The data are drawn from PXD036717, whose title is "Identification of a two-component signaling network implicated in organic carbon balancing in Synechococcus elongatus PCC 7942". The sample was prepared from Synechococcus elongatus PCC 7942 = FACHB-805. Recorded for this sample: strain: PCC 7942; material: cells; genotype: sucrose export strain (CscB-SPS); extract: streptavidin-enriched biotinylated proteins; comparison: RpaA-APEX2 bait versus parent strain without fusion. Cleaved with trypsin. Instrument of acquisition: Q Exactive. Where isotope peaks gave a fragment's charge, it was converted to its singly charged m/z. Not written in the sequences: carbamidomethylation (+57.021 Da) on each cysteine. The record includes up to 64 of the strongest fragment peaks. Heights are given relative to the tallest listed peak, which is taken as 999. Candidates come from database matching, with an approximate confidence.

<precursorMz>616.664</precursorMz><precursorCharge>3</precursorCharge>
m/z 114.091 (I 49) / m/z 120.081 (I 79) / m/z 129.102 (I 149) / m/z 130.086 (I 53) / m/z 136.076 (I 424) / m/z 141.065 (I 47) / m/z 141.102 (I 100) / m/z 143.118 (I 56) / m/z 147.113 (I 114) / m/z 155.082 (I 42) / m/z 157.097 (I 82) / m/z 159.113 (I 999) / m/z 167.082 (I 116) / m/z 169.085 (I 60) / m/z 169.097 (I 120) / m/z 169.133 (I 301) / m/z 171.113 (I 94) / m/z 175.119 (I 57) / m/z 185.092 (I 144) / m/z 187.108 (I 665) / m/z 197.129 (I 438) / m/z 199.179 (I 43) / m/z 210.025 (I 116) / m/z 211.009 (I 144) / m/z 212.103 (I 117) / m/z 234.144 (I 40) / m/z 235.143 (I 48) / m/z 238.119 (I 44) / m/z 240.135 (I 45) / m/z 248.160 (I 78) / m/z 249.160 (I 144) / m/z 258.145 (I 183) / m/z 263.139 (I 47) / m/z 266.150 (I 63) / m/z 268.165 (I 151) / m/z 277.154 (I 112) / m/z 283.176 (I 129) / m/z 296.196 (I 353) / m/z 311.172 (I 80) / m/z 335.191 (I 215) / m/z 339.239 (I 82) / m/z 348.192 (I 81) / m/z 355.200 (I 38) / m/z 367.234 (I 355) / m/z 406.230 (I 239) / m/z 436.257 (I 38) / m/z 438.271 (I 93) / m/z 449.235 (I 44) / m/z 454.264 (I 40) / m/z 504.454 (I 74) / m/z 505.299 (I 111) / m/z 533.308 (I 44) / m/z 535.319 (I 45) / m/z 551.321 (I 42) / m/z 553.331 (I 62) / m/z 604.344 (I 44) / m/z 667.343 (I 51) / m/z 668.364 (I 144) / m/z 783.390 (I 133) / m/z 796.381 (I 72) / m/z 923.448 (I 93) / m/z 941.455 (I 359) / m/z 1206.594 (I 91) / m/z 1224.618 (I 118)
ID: SVAPVVAPSVGTN(+0.98)YVASTK, very strong, 99%
Mods: deamidation on N13; Calculated mass: 1846.9676 Da; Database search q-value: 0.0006
Annotation: 159.113 (a2); 187.108 (b2); 197.129 (internal PV); 136.076 (imm Y); 941.455 (y9); 367.234 (internal VAPV); 296.196 (internal PVV); 169.133 (internal PV-CO); 406.230 (y4); 335.191 (y3); 258.145 (b3); 268.165 (internal VAP); 129.102 (y1-H2O); 668.364 (y6); 185.092 (internal PS); 783.390 (y7); 169.097 (b2-H2O); 1224.618 (y12); 167.082 (internal PS-H2O); 147.113 (y1); 505.299 (y5); 171.113 (internal VA); 923.448 (y9-H2O); 1206.594 (y12-H2O); 157.097 (internal VG); 248.160 (y2); 553.331 (b6); 143.118 (internal VA-CO); 130.086 (y1-NH3); 235.143 (internal YV-CO); 263.139 (internal YV); 535.319 (b6-H2O); 240.135 (b3-H2O); 551.321 (internal PVVAPS); 454.264 (b5); 355.200 (b4); 436.257 (b5-H2O)